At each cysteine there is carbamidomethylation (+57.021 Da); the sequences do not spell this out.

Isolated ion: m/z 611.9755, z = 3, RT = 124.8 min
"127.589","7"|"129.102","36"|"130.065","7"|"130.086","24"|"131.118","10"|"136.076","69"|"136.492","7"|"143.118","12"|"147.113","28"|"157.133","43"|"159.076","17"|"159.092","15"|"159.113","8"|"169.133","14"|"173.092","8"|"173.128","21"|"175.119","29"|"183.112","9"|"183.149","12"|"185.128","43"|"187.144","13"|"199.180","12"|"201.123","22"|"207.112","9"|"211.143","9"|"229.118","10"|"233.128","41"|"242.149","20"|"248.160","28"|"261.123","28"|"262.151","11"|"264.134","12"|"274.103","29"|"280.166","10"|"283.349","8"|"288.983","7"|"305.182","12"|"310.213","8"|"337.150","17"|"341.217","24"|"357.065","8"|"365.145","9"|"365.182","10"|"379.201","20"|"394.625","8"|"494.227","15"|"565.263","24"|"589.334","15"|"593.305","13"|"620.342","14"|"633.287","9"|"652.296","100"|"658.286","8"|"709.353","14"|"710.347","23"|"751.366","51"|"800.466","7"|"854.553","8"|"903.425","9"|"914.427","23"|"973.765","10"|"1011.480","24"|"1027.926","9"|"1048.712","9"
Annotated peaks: 147.11 y1, 248.16 y2, 379.20 y3, 494.23 y4, 565.26 y5, 652.30 y6, 751.37 y7, 914.43 y8, 1011.48 y9, 185.13 b2, 589.33 b5, 129.10 y1-18, 130.09 y1-17, 157.13 a2, 159.08 int. SA, 233.13 int. PY-28, 242.15 int. IQ, 261.12 int. PY, 274.10 int. SAD, 633.29 int. PYVSAD, 136.08 imm. Y
Matches:
1. ALIQYFSPYVSADMTK (secure, 99%)
Modifications: none
Calculated mass: 1832.9019 Da
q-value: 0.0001
Source protein: COP9 signalosome complex subunit 1 (gps1, A0A8C4EWA7)

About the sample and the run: This one is from Dicentrarchus labrax. Liver protein extracted in urea/thiourea/CHAPS, 2-D cleanup, SP3 preparation, Trypsin/LysC digestion; nanoLC on 50 cm C18 EASY-Spray column coupled to Q Exactive, positive DDA top-10 HCD; TOP3 precursor-intensity label-free quantification. Experimental condition: material: liver; time: 85 days of feeding. Enzyme: trypsin. For these measurements the instrument was Q Exactive.